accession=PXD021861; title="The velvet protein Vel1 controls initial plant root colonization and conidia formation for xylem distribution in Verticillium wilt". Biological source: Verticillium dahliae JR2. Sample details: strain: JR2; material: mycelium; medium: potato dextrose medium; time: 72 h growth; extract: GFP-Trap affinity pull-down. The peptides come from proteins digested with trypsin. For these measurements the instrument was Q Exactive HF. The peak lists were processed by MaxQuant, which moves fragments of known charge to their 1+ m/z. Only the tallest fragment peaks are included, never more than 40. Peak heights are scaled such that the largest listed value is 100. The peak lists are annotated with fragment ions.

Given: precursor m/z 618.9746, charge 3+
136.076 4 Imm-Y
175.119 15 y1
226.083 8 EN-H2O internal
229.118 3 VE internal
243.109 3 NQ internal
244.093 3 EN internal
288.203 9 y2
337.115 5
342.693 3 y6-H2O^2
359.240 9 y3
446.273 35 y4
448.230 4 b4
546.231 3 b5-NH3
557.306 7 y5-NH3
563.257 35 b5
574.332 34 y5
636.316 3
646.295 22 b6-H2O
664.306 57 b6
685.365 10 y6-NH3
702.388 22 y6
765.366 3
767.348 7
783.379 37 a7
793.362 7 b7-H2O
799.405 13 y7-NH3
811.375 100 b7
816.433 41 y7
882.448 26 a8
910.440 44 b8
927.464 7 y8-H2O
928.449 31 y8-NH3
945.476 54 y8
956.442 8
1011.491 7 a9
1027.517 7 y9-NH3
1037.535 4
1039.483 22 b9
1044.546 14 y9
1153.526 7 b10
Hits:
#1 RGYADTFVENQQSALR - 0.99
PTMs: none; Elemental formula: C79H123N25O27; Calculated mass: 1853.9020 Da; Cleavages seen: 12 of 15